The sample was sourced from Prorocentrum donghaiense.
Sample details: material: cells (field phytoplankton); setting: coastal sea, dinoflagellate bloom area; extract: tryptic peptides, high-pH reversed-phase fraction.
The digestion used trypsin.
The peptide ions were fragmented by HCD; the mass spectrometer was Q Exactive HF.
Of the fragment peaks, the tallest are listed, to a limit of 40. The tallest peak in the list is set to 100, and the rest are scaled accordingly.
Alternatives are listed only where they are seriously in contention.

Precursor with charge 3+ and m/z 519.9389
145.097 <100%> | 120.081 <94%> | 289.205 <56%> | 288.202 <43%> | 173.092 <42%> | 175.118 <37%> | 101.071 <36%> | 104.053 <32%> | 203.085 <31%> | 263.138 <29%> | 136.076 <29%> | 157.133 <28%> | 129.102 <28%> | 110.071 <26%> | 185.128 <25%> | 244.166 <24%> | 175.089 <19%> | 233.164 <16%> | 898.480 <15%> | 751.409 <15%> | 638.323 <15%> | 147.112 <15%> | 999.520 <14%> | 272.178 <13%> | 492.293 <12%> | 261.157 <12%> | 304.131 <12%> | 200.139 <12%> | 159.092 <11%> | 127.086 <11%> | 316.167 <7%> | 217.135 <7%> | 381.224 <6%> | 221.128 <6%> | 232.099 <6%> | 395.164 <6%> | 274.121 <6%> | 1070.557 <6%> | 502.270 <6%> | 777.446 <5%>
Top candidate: TAMAIATFLEQHPK
Reliability: firm, 99%
Molecular formula: C70H112N18O20S; Monoisotopic mass: 1556.8021 Da; Intensity explained: 69%; Protein: Cystathionine gamma-lyase (PCOR1329_LOCUS82712, A0ABN9YAU9); Location: 295-308; Neutral mass: 1556.795 Da
Labelled peaks:
* 147.112 = y(1)
* 244.166 = y(2)
* 381.224 = y(3)
* 638.323 = y(5)
* 751.409 = y(6)
* 898.480 = y(7)
* 999.520 = y(8)
* 1070.557 = y(9)
* 173.092 = b(2)
* 304.131 = b(3)
* 129.102 = y(1)-H2O
* 145.097 = a(2)
* 157.133 = int. AI-CO
* 175.089 = int. AM-CO
* 185.128 = int. AI
* 203.085 = int. AM
* 233.164 = int. FL-CO
* 261.157 = int. FL
* 274.121 = int. AMA
* 316.167 = int. MAI
* 395.164 = int. EQH
* 101.071 = imm. Q
* 104.053 = imm. M
* 110.071 = imm. H
* 120.081 = imm. F